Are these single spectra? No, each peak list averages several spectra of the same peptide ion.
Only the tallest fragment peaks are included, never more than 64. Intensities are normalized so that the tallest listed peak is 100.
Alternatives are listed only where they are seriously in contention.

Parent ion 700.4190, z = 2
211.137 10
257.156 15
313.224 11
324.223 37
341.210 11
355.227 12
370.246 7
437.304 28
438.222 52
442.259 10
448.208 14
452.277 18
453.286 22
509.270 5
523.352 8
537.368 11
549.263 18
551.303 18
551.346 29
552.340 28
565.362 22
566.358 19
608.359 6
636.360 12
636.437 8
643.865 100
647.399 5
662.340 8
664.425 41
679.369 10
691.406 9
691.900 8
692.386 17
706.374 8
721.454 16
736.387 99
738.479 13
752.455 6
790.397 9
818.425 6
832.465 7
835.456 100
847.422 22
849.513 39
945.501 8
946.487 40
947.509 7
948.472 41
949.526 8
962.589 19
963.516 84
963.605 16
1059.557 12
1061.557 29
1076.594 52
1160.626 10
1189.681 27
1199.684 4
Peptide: LPLLQVGQIYQK [near certain]
PTMs: none
Theoretical neutral mass: 1398.8235 Da
Cleavages seen: 9 of 11
Stretches of unproven order: Y10-K12
Explained peaks: 438.222 is y3 | 551.303 is y4 | 679.369 is y5 | 736.387 is y6 | 835.456 is y7 | 963.516 is y8 | 1076.594 is y9 | 1189.681 is y10 | 643.865 is y11(2+) | 211.137 is b2 | 324.223 is b3 | 437.304 is b4 | 565.362 is b5 | 664.425 is b6 | 721.454 is b7 | 849.513 is b8 | 962.589 is b9 | 257.156 is y2-18 | 662.340 is y5-17 | 818.425 is y7-17 | 946.487 is y8-17 | 1059.557 is y9-17 | 647.399 is b6-17 | 832.465 is b8-17 | 537.368 is a5 | 636.437 is a6 | 691.406 is prec-18(2+) | 691.900 is prec-17(2+) | 341.210 is internal LQV | 355.227 is internal LLQ | 452.277 is internal PLLQ | 551.346 is internal PLLQV | 608.359 is internal PLLQVG | 963.605 is b9 13C

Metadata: This sample is of Zea mays origin. Fragmentation by CID.